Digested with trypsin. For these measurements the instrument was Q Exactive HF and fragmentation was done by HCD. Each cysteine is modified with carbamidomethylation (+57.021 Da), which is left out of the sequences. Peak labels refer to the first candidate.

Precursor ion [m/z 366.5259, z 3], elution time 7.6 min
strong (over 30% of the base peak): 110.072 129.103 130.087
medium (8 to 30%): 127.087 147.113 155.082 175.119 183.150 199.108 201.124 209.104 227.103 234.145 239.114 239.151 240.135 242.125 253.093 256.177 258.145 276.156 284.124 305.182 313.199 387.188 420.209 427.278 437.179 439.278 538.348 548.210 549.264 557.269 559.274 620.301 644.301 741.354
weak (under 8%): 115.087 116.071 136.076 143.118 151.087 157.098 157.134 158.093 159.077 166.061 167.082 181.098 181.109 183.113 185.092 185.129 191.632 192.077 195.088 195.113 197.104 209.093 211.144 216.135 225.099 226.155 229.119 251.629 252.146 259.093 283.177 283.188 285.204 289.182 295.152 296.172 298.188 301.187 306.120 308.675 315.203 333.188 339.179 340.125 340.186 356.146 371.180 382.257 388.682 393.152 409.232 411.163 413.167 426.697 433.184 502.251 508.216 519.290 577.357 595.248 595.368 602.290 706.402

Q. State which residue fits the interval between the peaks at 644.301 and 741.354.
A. The residue mass of proline (P) is 97.053, which matches the gap of 97.053.

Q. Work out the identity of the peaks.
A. 147.113 -> y1, 234.145 -> y2, 305.182 -> y3, 420.209 -> y4, 557.269 -> y5, 644.301 -> y6, 741.354 -> y7, 371.180 -> y7^2, 129.103 -> y1-H2O, 130.087 -> y1-NH3, 216.135 -> y2-H2O, 426.697 -> y8-H2O^2, 211.144 -> b2-NH3, 340.186 -> b3-NH3, 388.682 -> b7-NH3^2, 340.125 -> internal SHD, 411.163 -> internal SHDA, 437.179 -> internal PSHD, 508.216 -> internal PSHDA, 595.248 -> internal PSHDAS, 110.072 -> imm. H

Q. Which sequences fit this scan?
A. KVEPSHDASK
Estimated probability: 99%
Close rivals: nothing close